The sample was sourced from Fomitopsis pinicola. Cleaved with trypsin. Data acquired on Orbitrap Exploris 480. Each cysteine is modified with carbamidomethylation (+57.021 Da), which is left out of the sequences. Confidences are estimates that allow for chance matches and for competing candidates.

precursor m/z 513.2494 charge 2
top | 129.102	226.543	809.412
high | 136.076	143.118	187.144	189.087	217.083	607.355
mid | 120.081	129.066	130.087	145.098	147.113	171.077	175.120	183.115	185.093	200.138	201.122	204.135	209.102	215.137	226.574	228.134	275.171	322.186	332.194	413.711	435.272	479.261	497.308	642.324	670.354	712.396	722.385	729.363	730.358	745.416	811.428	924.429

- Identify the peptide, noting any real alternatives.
  1) TDSDTALFR [99%]

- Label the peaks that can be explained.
  y7 = 809.412, b2 = 217.083, y5 = 607.355, a2 = 189.087, y1 = 175.120, Imm-F = 120.081, y6 = 722.385, y8 = 924.429, y3 = 435.272, y2 = 322.186
Probably mixed in: AKQVIGDPSYFGAGK/3 at m/z 513.27, with y1 = 147.113, b2 = 200.138, y2 = 204.135, y3 = 275.171, y4 = 332.194, y5 = 479.261, y6 = 642.324, b7 = 712.396